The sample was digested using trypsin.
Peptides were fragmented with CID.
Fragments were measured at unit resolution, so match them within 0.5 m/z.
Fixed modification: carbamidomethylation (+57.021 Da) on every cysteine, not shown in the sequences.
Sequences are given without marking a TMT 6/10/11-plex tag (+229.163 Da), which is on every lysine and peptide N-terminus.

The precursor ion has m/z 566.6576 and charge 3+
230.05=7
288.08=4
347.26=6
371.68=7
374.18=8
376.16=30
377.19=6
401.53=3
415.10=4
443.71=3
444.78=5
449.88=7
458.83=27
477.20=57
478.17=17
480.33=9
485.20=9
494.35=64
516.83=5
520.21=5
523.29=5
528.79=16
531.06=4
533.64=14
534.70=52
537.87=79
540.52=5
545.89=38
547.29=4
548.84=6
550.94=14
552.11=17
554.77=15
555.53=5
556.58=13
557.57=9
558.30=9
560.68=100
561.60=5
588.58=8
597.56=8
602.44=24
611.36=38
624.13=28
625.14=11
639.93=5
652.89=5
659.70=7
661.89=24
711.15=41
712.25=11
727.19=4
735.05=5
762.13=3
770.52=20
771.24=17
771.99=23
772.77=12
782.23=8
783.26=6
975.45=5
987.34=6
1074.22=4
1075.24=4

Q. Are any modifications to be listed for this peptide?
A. Modifications to report: none.

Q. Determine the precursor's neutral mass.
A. A neutral mass of 1696.951 Da follows from (m/z − 1.00728) × 3.

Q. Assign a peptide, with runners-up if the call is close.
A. RPTASSSASFTK
Posterior probability: 0.99

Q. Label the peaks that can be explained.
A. 371.68 (b5++), 376.16 (y1), 377.19 (y1 M+1), 415.10 (b6++), 458.83 (b7++), 477.20 (y2), 478.17 (y2 M+1), 485.20 (b8-H2O++), 494.35 (b8++), 528.79 (b9-H2O++), 537.87 (b9++), 560.68 (precursor-H2O+++), 602.44 (b10-H2O++), 611.36 (b10++), 624.13 (y3), 625.14 (y3 M+1), 661.89 (b11++), 711.15 (y4), 712.25 (y4 M+1), 782.23 (y5), 987.34 (b8)

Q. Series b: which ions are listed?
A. b5, b6, b7, b8, b9, b10 and b11.